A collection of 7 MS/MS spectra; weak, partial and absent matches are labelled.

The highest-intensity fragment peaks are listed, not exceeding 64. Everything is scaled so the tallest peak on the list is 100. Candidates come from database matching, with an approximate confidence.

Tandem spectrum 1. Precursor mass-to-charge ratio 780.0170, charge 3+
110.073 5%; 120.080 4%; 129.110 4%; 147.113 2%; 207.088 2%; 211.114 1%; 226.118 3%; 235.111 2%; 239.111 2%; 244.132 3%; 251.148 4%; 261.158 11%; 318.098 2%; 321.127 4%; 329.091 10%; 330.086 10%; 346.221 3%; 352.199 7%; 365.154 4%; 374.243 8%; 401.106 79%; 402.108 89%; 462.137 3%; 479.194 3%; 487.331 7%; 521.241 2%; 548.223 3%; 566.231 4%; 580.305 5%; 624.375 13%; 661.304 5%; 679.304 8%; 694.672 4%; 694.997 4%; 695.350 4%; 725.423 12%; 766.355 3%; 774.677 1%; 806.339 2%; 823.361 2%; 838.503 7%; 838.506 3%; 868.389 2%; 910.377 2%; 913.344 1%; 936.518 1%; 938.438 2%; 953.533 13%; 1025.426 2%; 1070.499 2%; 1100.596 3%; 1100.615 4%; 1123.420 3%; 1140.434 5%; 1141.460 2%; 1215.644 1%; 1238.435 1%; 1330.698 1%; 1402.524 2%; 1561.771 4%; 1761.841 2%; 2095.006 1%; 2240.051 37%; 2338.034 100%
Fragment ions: 147.113: y(1) +K, 261.158: y(2) +N, 374.243: y(3) +L, 487.331: y(4) +L, 624.375: y(5) +H, 725.423: y(6) +T, 838.506: y(7) +L, 953.533: y(8) +D, 1100.615: y(9) +F, 1215.644: y(10) +D, 1561.771: y(14), 1761.841: y(16) +SL, 1123.420: b(11), 1238.435: b(12) +D, 244.132: y(2)-NH3, 936.518: y(8)-NH3, 365.154: b(4)-H3PO4, 479.194: b(5)-H3PO4, 566.231: b(6)-H3PO4, 679.304: b(7)-H3PO4, 766.355: b(8)-H3PO4, 823.361: b(9)-H3PO4, 1025.426: b(11)-H3PO4, 1140.434: b(12)-H3PO4, 1402.524: b(14)-H3PO4, 2338.034: precursor, 352.199: internal LTH, 110.073: H immonium, 120.080: F immonium
Candidates: {"S[+79.9663]ASHNSLSGSDDFDLTHLLNK": "60%", "SAS[+79.9663]HNSLSGSDDFDLTHLLNK": "25%", "SASHNS[+79.9663]LSGSDDFDLTHLLNK": "10%"}
The fragments leave the site open.
Measured neutral mass: 2337.029 Da

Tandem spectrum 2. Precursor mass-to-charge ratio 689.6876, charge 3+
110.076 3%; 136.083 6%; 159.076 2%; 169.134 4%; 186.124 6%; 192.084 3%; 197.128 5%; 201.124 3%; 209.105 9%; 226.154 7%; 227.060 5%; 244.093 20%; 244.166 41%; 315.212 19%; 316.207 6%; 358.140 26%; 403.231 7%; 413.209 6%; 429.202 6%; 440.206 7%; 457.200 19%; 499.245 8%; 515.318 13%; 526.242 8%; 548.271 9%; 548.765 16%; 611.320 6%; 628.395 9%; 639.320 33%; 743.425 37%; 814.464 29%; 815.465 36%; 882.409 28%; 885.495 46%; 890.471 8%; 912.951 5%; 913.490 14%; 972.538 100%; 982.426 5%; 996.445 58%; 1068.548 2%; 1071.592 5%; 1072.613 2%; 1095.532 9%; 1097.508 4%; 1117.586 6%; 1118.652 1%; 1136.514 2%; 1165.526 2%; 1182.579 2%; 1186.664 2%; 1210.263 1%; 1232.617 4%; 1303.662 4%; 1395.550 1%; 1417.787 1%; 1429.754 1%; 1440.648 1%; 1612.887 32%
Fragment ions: 244.166: y(2) +PK, 515.318: y(5) +SLA, 628.395: y(6) +L, 743.425: y(7) +D, 814.464: y(8) +A, 885.495: y(9) +A, 972.538: y(10) +S, 1071.592: y(11) +V, 209.105: b(2) +AH, 526.242: b(5) +GPY, 639.320: b(6) +I, 882.409: b(9) +N[+0.9840]GA, 996.445: b(10) +N, 1095.532: b(11) +V, 548.271: b(11)++, 226.154: y(2)-H2O, 1165.526: b(12)-NH3, 159.076: internal SA, 201.124: internal LS, 244.093: internal N[+0.9840]GA
Candidates: {"AHGPYIN[+0.9840]GANVSAADLSLAPK": "95%"}
Modified residues: deamidation on N7
Molecular formula: C91H143N25O30
Matched intensity: 62%
Measured neutral mass: 2066.041 Da

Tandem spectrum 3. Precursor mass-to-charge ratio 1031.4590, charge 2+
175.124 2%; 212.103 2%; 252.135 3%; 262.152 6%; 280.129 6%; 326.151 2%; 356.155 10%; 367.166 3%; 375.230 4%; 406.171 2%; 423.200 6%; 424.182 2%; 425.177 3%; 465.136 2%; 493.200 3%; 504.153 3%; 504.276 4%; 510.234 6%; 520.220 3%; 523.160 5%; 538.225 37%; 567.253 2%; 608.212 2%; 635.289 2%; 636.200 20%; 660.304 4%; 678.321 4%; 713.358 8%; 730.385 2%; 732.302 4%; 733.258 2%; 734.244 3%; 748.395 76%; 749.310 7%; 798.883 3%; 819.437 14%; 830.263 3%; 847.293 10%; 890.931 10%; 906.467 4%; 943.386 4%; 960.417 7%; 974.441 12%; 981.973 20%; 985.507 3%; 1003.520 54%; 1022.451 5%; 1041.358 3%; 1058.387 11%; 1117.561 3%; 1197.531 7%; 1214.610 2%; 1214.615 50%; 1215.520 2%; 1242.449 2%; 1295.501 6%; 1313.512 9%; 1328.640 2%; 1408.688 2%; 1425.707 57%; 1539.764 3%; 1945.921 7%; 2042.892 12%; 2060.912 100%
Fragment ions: 819.437: y(7), 906.467: y(8) +S, 1003.520: y(9) +P, 1117.561: y(10) +N, 1058.387: b(9), 1242.449: b(11) +PS, 985.507: y(9)-H2O, 1041.358: b(9)-NH3
Candidates: {"EGRFS[+79.9663]ESANPSSLRMGQK selected as M+1": "25%", "AVLS[+79.9663]SFSEGDADAVQELDK selected as M+1": "15%", "AVLSS[+79.9663]FSEGDADAVQELDK selected as M+1": "10%", "other": "50%"}
Measured neutral mass: 2060.903 Da (M+1 peak)

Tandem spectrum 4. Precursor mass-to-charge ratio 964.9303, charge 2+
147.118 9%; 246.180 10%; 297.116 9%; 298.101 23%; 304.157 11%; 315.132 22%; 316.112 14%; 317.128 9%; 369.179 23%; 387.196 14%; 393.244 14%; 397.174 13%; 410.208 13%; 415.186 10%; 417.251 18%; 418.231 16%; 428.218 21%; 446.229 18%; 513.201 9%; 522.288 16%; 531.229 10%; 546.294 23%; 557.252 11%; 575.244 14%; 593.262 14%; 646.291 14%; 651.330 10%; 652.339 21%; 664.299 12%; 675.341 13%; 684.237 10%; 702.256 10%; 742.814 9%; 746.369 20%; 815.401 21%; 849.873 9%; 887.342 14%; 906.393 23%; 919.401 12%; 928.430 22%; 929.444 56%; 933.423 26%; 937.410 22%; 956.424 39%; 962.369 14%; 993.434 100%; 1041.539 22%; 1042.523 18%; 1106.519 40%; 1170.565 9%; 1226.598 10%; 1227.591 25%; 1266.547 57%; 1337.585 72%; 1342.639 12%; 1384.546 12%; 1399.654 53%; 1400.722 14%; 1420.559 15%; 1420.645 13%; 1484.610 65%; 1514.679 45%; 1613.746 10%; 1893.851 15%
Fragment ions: 246.180: y(2) +VK, 393.244: y(3) +F, 522.288: y(4) +E, 651.330: y(5) +E, 928.430: y(7) +NY, 1041.539: y(8) +I, 1170.565: y(9) +Q[+0.9840], 1227.591: y(10) +G, 1342.639: y(11) +D, 1399.654: y(12) +G, 1514.679: y(13) +D, 1613.746: y(14) +V, 316.112: b(3) +EAD, 415.186: b(4) +V, 702.256: b(7) +DGD, 298.101: b(3)-H2O, 397.174: b(4)-H2O, 684.237: b(7)-H2O, 956.424: precursor-NH3++
Candidates: {"EADVDGDGQ[+0.9840]INYEEFVK": "75%", "EADVDGDGQIN[+0.9840]YEEFVK": "10%", "other": "15%"}
The fragments leave the site open.
Measured neutral mass: 1927.846 Da

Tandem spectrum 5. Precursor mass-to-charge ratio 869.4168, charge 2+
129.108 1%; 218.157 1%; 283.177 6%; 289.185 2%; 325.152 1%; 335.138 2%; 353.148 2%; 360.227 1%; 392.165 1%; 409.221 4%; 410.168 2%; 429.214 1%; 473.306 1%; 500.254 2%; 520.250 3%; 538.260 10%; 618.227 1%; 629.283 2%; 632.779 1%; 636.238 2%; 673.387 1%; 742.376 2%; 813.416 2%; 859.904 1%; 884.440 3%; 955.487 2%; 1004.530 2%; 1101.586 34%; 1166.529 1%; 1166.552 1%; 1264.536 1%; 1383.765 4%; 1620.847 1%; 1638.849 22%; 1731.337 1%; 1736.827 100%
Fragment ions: 360.227: y(3) +NVK, 473.306: y(4) +L, 1264.536: b(10), 1166.552: b(10)-H3PO4, 859.904: precursor-H2O++, 1736.827: precursor
Candidates: {"AEHT[+79.9663]ILNEFELNVK selected as M+1": "55%", "other": "45%"}
Measured neutral mass: 1736.819 Da (M+1 peak)

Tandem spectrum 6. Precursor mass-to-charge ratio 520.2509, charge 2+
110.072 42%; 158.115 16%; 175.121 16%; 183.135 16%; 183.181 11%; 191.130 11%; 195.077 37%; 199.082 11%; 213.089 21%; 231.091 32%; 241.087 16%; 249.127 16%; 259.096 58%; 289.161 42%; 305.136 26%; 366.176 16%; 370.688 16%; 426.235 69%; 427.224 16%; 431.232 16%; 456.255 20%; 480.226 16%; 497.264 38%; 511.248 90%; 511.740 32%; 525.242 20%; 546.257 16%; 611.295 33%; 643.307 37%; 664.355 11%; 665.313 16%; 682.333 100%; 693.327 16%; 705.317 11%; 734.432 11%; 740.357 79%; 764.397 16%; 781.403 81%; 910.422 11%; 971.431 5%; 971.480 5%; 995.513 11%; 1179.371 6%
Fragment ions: 175.121: y(1) +R, 289.161: y(3) +GG, 497.264: y(5) +AH, 611.295: y(6) +N, 682.333: y(7) +A, 781.403: y(8) +V, 259.096: b(2) +EE, 480.226: y(5)-NH3, 665.313: y(7)-NH3, 511.248: precursor-H2O++, 511.740: precursor-NH3++, 110.072: H immonium
Candidates: {"EEVANAHGGR": "99%"}
Modified residues: none
Molecular formula: C41H66N16O16
Matched intensity: 48%
Measured neutral mass: 1038.487 Da
Cleavage: one end was not made by the enzyme

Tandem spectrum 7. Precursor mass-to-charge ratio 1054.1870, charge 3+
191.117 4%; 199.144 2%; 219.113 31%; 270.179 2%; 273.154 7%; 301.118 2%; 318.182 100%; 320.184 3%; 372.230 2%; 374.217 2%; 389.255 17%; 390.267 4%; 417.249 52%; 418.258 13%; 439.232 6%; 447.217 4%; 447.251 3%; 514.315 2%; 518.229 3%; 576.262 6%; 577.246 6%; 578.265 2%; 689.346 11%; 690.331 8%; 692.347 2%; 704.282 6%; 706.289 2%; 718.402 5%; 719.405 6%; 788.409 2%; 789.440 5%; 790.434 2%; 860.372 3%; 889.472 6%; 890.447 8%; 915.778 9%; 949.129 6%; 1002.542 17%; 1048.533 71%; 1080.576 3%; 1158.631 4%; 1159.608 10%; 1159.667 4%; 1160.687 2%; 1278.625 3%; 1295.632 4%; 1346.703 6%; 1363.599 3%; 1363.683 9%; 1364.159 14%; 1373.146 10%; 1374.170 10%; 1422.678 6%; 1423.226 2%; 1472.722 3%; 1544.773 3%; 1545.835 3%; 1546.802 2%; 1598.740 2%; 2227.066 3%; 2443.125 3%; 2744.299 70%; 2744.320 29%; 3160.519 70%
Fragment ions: 447.217: y(4), 576.262: y(5) +E, 689.346: y(6) +I, 788.409: y(7) +V, 889.472: y(8) +T, 1002.542: y(9) +L, 1158.631: y(11) +GV, 2227.066: y(22), 2443.125: y(24) +TD, 1295.632: y(25)++ +F, 2744.299: y(27) +PG, 219.113: b(2) +AF, 318.182: b(3) +V, 417.249: b(4) +V, 718.402: b(7) +PGF, 1364.159: y(27)-NH3++, 191.117: a(2), 389.255: a(4), 199.144: internal VV, 270.179: internal GVL
Candidates: {"AFVVPGFTDADGVGYVAQGEGVLTVIENGEK with a sodium ion in place of a proton (+21.982 Da); the site is not settled": "40%", "other": "60%"}
Measured neutral mass: 3159.539 Da

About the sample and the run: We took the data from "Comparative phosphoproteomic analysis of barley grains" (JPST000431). The study asks how abscisic acid signalling through protein phosphorylation changes during after-ripening, when barley seed dormancy is lost. Phosphoproteomes of embryos from barley grains were compared. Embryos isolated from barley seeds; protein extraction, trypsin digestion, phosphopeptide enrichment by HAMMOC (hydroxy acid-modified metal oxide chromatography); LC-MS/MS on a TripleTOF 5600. Enzyme used for proteolysis: trypsin. Recorded on TripleTOF 5600.